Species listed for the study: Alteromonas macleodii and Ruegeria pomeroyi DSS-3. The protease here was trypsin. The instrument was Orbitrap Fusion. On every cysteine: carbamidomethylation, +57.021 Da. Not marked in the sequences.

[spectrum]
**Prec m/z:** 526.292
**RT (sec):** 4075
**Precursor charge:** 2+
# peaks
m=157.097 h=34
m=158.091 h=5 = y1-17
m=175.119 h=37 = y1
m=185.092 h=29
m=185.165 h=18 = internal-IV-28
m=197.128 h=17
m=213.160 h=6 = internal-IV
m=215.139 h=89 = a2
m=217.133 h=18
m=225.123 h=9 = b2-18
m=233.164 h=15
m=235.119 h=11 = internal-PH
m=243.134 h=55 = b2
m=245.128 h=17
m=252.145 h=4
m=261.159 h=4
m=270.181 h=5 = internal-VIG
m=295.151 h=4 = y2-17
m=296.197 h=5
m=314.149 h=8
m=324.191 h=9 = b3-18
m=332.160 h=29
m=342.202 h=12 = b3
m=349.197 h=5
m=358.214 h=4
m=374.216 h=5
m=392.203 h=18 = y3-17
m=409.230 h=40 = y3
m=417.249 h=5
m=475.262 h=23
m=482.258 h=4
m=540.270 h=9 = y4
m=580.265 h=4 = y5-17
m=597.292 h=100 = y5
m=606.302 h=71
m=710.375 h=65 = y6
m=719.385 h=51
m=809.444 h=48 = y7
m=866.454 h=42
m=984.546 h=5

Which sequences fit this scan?
EIVIGMPHR [very strong]
Probable second peptide in the scan: SPFIMTQAR (2+, m/z 525.77): 185.092 b2 | 332.160 b3 | 374.216 y3 | 475.262 y4 | 606.302 y5 | 719.385 y6 | 866.454 y7